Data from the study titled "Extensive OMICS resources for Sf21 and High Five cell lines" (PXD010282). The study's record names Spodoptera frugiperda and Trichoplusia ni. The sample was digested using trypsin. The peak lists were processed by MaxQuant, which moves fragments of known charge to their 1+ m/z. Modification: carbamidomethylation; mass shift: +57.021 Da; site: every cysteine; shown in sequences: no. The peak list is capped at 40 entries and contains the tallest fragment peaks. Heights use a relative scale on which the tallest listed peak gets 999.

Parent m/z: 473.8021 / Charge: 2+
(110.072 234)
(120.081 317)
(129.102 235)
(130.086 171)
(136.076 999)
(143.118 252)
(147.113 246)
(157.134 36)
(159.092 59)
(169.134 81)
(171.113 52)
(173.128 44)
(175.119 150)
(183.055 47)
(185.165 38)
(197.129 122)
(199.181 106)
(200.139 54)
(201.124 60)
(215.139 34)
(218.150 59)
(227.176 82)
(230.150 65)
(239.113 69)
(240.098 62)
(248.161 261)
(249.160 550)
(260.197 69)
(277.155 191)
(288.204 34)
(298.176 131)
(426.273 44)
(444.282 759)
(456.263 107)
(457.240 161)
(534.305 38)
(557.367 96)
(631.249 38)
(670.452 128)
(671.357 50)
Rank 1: YLLIPVTK
Probability: 99%
Not ruled out: none found
Mods: none
Chemical formula: C47H79N9O11
Share of listed intensity explained: 69%
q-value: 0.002
Observed mass: 945.590 Da
Order not shown by the fragments: Y1-L2, P5-V6
Marked peaks: 147.113 (y1), 248.161 (y2), 444.282 (y4), 557.367 (y5), 670.452 (y6), 277.155 (b2), 129.102 (y1-H2O), 130.086 (y1-NH3), 230.150 (y2-H2O), 426.273 (y4-H2O), 249.160 (a2), 169.134 (int PV-CO), 173.128 (int VT-CO), 197.129 (int PV), 199.181 (int LL-CO), 201.124 (int VT), 227.176 (int LL), 298.176 (int PVT), 136.076 (Imm-Y)